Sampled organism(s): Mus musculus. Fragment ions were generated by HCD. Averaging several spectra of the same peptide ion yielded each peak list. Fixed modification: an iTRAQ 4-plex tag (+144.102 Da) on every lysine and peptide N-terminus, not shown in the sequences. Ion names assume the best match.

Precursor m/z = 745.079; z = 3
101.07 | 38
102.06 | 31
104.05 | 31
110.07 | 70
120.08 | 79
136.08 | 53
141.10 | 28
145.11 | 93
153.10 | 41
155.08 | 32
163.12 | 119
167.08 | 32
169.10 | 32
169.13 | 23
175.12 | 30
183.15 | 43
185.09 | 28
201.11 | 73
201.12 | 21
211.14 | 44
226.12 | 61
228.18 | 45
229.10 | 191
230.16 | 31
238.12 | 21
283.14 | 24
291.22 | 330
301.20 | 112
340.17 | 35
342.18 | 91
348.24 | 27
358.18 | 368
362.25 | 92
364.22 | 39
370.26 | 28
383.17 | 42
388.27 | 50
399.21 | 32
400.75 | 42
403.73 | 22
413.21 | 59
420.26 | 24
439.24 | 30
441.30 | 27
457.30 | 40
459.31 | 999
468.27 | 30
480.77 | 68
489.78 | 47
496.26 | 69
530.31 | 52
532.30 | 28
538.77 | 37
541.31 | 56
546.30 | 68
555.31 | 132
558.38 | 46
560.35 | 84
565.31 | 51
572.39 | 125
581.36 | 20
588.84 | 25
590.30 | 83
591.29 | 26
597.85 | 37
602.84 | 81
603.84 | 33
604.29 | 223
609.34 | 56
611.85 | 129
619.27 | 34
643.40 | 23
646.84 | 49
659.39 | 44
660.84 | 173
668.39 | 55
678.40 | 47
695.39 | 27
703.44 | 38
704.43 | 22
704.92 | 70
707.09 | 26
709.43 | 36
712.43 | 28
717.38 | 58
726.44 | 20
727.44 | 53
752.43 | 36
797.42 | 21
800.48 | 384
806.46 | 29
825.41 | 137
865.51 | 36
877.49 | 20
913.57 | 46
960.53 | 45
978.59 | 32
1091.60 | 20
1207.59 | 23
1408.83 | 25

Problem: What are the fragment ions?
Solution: y1 (291.22); y2 (362.25); y3 (459.31); y3^2 (230.16); y4 (572.39); y5 (703.44); y6 (800.48); y6^2 (400.75); y7 (913.57); y12 (1408.83); y12^2 (704.92); b5 (825.41); b5^2 (413.21); b8^2 (538.77); b9 (1207.59); b9^2 (604.29); b10^2 (660.84); b11^2 (717.38); y3-H2O (441.30); b3-H3PO4 (358.18); b5-H3PO4 (727.44); b5-H3PO4^2 (364.22); b8-H3PO4^2 (489.78); b9-H3PO4^2 (555.31); b10-H3PO4^2 (611.85); b11-H3PO4^2 (668.39); a5 (797.42); p-H3PO4^3 (712.43); internal PA-CO (141.10); internal PG (155.08); internal PA (169.10); internal LP-CO (183.15); internal PM-CO (201.11); internal LP (211.14); internal PM (229.10); internal LPM (342.18); internal PK (370.26); internal PPGM (383.17); internal PGMI (399.21); internal PMIP (439.24); internal PPGMI (496.26); internal PPGMIL (609.34); internal PKPPGM (752.43); imm. M (104.05); cleaved tag (145.11); y5 M+1 (704.43)

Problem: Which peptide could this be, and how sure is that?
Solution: GSS[Phospho]PKPPGMILPMIPAK 85%; or GS[Phospho]SPKPPGMILPMIPAK 10%
The site of the modification is ambiguous.

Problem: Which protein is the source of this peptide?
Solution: SH3 and PX domain-containing protein 2B (Sh3pxd2b, A2AAY5), residues 549 to 565.